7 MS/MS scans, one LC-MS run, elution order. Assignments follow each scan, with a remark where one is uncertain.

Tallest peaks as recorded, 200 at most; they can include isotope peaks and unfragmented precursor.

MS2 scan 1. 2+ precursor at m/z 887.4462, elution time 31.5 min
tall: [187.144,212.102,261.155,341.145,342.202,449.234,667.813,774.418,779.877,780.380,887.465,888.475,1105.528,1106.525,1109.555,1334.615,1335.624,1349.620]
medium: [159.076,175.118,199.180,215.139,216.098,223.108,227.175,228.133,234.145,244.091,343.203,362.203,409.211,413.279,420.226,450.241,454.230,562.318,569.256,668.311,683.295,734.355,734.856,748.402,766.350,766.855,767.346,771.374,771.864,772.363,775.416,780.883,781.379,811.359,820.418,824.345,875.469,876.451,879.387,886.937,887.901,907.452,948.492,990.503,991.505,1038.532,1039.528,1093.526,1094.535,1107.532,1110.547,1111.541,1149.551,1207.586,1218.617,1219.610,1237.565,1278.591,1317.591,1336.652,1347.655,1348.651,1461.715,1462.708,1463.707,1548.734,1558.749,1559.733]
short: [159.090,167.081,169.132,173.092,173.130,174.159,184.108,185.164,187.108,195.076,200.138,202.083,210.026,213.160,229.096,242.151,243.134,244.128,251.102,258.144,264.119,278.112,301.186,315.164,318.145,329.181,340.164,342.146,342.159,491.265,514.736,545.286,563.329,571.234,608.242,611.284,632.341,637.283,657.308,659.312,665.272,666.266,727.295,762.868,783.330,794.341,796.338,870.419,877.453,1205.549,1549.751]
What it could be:
  TLPNELDNQWISTNK picked at isotope +1, 99%
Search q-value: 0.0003
Interpreted peaks: 159.090 (imm. W); 187.144 (a2); 215.139 (b2); 244.128 (y2-NH3); 261.155 (y2); 341.145 (internal-PNE); 342.146 (internal-PNE M+1); 362.203 (y3); 409.211 (b4-NH3); 449.234 (y4); 450.241 (y4 M+1); 454.230 (internal-LPNE); 545.286 (y5-NH3); 562.318 (y5); 569.256 (internal-PNELD); 683.295 (internal-PNELDN); 748.402 (y6); 766.350 (b7-NH3); 771.374 (y13-NH3^2); 779.877 (y13^2); 780.380 (y13^2 M+1); 780.883 (y13^2 M+2); 781.379 (y13^2 M+3); 876.451 (y7); 877.453 (y7 M+1); 990.503 (y8); 991.505 (y8 M+1); 1105.528 (y9); 1106.525 (y9 M+1); 1107.532 (y9 M+2); 1218.617 (y10); 1219.610 (y10 M+1); 1347.655 (y11); 1348.651 (y11 M+1); 1461.715 (y12); 1462.708 (y12 M+1); 1463.707 (y12 M+2); 1558.749 (y13)

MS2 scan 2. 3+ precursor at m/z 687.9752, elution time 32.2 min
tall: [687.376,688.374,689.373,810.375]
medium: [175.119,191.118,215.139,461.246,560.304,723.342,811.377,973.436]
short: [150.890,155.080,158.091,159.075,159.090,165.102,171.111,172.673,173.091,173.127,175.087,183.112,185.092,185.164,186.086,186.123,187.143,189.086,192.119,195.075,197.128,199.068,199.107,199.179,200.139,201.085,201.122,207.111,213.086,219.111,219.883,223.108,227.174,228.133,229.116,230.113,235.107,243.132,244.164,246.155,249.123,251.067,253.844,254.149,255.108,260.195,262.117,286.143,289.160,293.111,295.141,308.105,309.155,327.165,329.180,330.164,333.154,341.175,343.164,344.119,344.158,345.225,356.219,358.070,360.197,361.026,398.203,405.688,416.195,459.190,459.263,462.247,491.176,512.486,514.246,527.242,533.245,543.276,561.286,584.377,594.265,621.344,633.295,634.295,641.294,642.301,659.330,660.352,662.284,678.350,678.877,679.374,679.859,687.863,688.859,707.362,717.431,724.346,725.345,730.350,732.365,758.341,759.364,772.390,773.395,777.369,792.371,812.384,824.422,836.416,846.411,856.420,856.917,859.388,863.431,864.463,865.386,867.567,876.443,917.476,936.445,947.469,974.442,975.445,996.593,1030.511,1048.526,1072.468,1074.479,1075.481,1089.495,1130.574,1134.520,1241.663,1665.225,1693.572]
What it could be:
  AFNPTQAEETYSM(diox)VTANR, 90%
Precursor error: -3.5 ppm | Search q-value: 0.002
Interpreted peaks: 155.080 (internal-TA-H2O); 158.091 (y1-NH3); 171.111 (internal-PT-CO); 173.091 (internal-TA); 173.127 (internal-VT-CO); 175.119 (y1); 183.112 (internal-VT-H2O); 186.086 (internal-AN); 191.118 (a2); 192.119 (a2 M+1); 199.107 (internal-PT); 201.085 (internal-AE); 201.122 (internal-VT); 219.111 (b2); 230.113 (internal-TQ); 251.067 (internal-SM(diox)); 262.117 (internal-FN); 289.160 (y2); 309.155 (internal-PTQ-H2O); 327.165 (internal-PTQ); 333.154 (b3); 360.197 (y3); 398.203 (internal-PTQA); 405.688 (y7^2); 461.246 (y4); 462.247 (y4 M+1); 527.242 (internal-PTQAE); 560.304 (y5); 641.294 (b6-H2O); 723.342 (y6); 724.346 (y6 M+1); 725.345 (y6 M+2); 730.350 (b7); 792.371 (y7-H2O); 810.375 (y7); 811.377 (y7 M+1); 812.384 (y7 M+2); 859.388 (b8); 865.386 (y15^2); 973.436 (y8); 974.442 (y8 M+1); 975.445 (y8 M+2); 1072.468 (b10-NH3); 1074.479 (y9); 1075.481 (y9 M+1)

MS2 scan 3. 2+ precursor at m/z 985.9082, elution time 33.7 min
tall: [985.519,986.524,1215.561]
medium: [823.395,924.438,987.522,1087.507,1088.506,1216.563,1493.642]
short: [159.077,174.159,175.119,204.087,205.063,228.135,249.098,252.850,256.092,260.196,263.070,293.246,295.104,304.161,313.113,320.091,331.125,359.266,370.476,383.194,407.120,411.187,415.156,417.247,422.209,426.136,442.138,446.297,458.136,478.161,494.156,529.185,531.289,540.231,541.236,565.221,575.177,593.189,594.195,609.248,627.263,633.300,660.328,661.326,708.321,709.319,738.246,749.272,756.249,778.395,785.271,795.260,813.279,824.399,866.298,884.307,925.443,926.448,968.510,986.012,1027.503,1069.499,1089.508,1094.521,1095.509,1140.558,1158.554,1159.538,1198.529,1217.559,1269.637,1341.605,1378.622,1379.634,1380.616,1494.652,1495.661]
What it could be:
  GSSGGMDYGAYTYENLER picked at isotope +1, 90%
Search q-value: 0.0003
Interpreted peaks: 175.119 (y1); 228.135 (internal-NL); 304.161 (y2); 417.247 (y3); 531.289 (y4); 660.328 (y5); 661.326 (y5 M+1); 823.395 (y6); 824.399 (y6 M+1); 924.438 (y7); 925.443 (y7 M+1); 926.448 (y7 M+2); 1069.499 (y8-H2O); 1087.507 (y8); 1088.506 (y8 M+1); 1089.508 (y8 M+2); 1158.554 (y9); 1198.529 (y10-NH3); 1215.561 (y10); 1216.563 (y10 M+1); 1217.559 (y10 M+2); 1378.622 (y11); 1379.634 (y11 M+1); 1493.642 (y12); 1494.652 (y12 M+1); 1495.661 (y12 M+2)

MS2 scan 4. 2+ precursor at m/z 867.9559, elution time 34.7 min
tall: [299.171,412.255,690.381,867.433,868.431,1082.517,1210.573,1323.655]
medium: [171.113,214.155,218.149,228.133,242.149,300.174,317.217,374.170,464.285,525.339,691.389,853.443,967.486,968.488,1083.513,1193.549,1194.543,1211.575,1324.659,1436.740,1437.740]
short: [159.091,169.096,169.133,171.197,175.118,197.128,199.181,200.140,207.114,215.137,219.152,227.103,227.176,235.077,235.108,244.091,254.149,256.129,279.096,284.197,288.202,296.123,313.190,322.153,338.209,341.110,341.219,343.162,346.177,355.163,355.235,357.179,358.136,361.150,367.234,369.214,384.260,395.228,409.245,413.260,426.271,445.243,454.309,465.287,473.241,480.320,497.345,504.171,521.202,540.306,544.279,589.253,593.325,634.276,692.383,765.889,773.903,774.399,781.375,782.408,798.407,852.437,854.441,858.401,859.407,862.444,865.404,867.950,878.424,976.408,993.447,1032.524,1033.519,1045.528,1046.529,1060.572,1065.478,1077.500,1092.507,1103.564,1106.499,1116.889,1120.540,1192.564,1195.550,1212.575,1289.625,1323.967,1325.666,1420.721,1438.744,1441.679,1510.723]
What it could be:
  ALQVLQDNYPEFVAK, 75%
Interpreted peaks: 171.113 (internal-VA); 200.140 (y2-H2O); 214.155 (internal-LQ-CO); 218.149 (y2); 219.152 (y2 M+1); 227.103 (internal-PE); 228.133 (internal-QV); 242.149 (internal-LQ); 244.091 (internal-QD); 313.190 (b3); 317.217 (y3); 341.219 (internal-LQV); 357.179 (internal-LQD); 358.136 (internal-QDN); 374.170 (internal-PEF); 384.260 (a4); 395.228 (b4-NH3); 412.255 (b4); 413.260 (b4 M+1); 464.285 (y4); 465.287 (y4 M+1); 473.241 (internal-PEFV); 497.345 (a5); 525.339 (b5); 544.279 (internal-PEFVA); 593.325 (y5); 690.381 (y6); 691.389 (y6 M+1); 853.443 (y7); 854.441 (y7 M+1); 867.950 (precursor^2); 967.486 (y8); 968.488 (y8 M+1); 1045.528 (b9); 1046.529 (b9 M+1); 1065.478 (y9-NH3); 1082.517 (y9); 1083.513 (y9 M+1); 1192.564 (y10-H2O); 1193.549 (y10-NH3); 1194.543 (y10-NH3 M+1); 1195.550 (y10-NH3 M+2); 1210.573 (y10); 1211.575 (y10 M+1); 1212.575 (y10 M+2); 1323.655 (y11); 1324.659 (y11 M+1); 1325.666 (y11 M+2)

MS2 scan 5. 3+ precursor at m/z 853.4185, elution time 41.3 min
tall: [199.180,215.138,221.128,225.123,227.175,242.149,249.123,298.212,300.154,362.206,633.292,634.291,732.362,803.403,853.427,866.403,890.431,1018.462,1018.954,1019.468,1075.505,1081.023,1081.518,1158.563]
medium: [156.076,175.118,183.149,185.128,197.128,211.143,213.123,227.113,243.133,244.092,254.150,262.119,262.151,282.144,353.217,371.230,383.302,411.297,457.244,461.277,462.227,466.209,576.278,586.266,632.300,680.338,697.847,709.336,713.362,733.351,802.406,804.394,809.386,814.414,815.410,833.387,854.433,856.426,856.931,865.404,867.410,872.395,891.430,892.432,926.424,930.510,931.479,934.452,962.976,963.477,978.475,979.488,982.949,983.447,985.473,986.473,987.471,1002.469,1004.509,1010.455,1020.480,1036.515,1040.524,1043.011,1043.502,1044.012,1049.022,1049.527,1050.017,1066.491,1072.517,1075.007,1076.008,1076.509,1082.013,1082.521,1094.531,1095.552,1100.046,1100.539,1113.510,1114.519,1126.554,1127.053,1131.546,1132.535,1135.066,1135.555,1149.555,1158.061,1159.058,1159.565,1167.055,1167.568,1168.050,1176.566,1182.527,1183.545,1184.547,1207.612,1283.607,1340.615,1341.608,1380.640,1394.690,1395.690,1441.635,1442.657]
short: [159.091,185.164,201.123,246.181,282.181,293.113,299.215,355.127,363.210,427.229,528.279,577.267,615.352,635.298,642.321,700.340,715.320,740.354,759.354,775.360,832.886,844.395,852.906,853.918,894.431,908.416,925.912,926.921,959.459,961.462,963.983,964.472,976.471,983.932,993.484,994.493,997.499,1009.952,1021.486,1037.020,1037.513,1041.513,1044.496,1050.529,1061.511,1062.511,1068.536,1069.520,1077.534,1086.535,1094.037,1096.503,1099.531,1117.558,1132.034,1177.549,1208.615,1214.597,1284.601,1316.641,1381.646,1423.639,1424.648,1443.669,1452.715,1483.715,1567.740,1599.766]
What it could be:
  LQEN(deam)FNVLDFELTKEDM(ox)DLVK picked at isotope +1, 45%
  LQENFNVLDFELTKEDM(ox)DLVK picked at isotope +2, 15%
  LQENFN(deam)VLDFELTKEDM(ox)DLVK picked at isotope +1, 10%
Interpreted peaks (best match): 225.123 (b2-NH3); 242.149 (b2); 246.181 (y2); 633.292 (b5); 634.291 (b5 M+1); 635.298 (b5 M+2); 733.351 (y12-H2O^2); 856.426 (y14^2); 856.931 (y14^2 M+1); 865.404 (y7); 866.403 (y7 M+1); 867.410 (y7 M+2); 962.976 (y16^2); 963.477 (y16^2 M+1); 963.983 (y16^2 M+2); 976.471 (y8-NH3); 993.484 (y8); 994.493 (y8 M+1); 1004.509 (y17-CH4SO^2); 1036.515 (y17^2); 1037.020 (y17^2 M+1); 1094.037 (y18^2); 1094.531 (y9); 1126.554 (y19-CH4SO^2); 1127.053 (y19-CH4SO^2 M+1); 1149.555 (y19-H2O^2); 1158.563 (y19^2); 1159.058 (y19^2 M+1); 1159.565 (y19^2 M+2); 1207.612 (y10); 1208.615 (y10 M+1); 1483.715 (y12)

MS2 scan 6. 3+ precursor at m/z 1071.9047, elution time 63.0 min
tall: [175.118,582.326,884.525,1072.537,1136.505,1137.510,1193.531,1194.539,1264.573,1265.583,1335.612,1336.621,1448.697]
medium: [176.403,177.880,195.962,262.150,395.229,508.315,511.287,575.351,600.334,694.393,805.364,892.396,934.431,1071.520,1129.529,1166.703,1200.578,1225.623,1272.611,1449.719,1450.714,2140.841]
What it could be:
  GSLGTIAPIAIGFIVGANILAAGPFSGGSM(ox)NPAR, 85%
Precursor error: -2.9 ppm | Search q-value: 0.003
Interpreted peaks: 175.118 (y1); 511.287 (b6-H2O); 582.326 (b7-H2O); 600.334 (b7); 805.364 (y8); 892.396 (y9); 1136.505 (y11); 1137.510 (y11 M+1); 1193.531 (y12); 1194.539 (y12 M+1); 1200.578 (y13-CH4SO); 1264.573 (y13); 1265.583 (y13 M+1); 1335.612 (y14); 1336.621 (y14 M+1); 1448.697 (y15)

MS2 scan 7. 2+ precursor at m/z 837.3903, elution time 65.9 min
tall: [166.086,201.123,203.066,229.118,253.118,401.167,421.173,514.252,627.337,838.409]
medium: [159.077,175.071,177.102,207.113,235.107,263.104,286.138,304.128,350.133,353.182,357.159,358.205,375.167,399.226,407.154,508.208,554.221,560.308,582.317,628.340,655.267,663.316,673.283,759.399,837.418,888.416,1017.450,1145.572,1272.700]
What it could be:
  DLGDLLC(cam)TITGFDSF, 99%
Precursor error: +0.4 ppm | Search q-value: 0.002
Interpreted peaks: 159.077 (internal-TG); 166.086 (y1); 175.071 (internal-DS-CO); 201.123 (a2); 203.066 (internal-DS); 229.118 (b2); 235.107 (y2-H2O); 253.118 (y2); 263.104 (internal-FD); 286.138 (b3); 350.133 (y3-H2O); 357.159 (internal-LC(cam)T-H2O); 375.167 (internal-LC(cam)T); 399.226 (internal-LGDL); 401.167 (b4); 407.154 (internal-GFDS); 421.173 (internal-TGFD); 514.252 (b5); 554.221 (y5-H2O); 627.337 (b6); 628.340 (b6 M+1); 655.267 (y6-H2O); 673.283 (y6); 888.416 (b8)

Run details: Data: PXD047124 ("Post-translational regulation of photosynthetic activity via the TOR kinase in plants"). The biological material was derived from Nicotiana benthamiana. Experimental condition: material: leaf; treatment: biotin labelling; time: 30 min; extract: streptavidin enrichment of biotinylated proteins. The peptides result from digestion with trypsin. Instrument and fragmentation method: Q Exactive, HCD.